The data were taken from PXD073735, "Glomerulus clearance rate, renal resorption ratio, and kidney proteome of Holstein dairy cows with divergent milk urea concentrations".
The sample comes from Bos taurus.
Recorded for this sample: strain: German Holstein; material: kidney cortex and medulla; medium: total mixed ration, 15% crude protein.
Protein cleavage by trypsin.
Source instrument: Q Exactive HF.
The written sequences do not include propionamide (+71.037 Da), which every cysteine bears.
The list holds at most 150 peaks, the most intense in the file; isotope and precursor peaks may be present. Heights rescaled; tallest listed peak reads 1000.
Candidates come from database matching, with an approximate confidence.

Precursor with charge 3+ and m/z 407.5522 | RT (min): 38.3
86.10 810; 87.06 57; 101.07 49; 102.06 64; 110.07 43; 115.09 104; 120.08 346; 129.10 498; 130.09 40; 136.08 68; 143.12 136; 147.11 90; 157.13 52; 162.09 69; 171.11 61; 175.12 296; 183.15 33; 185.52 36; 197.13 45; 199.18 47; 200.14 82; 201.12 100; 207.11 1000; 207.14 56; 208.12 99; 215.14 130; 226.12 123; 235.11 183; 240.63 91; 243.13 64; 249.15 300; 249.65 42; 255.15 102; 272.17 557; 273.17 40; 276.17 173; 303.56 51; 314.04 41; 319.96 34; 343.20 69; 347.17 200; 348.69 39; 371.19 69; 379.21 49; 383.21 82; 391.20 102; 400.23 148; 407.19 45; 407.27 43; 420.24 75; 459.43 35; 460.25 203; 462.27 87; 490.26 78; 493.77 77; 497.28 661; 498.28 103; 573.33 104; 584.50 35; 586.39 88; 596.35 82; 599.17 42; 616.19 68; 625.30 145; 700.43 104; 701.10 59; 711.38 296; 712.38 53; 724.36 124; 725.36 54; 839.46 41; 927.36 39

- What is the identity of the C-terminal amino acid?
  The residue is arginine (R).

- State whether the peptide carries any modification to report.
  Nope.

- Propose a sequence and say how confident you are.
  SFFKDVPQPR (99%)

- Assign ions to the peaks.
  {"101.07": "imm Q", "120.08": "imm F", "175.12": "y1", "197.13": "int VP", "207.11": "a2", "208.12": "a2 13C", "226.12": "int PQ", "235.11": "b2", "240.63": "y4-NH3++", "249.15": "y4++", "249.65": "y4++ 13C", "255.15": "y2-NH3", "272.17": "y2", "273.17": "y2 13C", "276.17": "int FK", "343.20": "int KDV", "383.21": "y3-NH3", "391.20": "int FKD", "400.23": "y3", "420.24": "y7++", "490.26": "int FKDV", "493.77": "y8++", "497.28": "y4", "498.28": "y4 13C", "596.35": "y5", "625.30": "b5", "711.38": "y6", "712.38": "y6 13C", "724.36": "b6", "725.36": "b6 13C", "839.46": "y7"}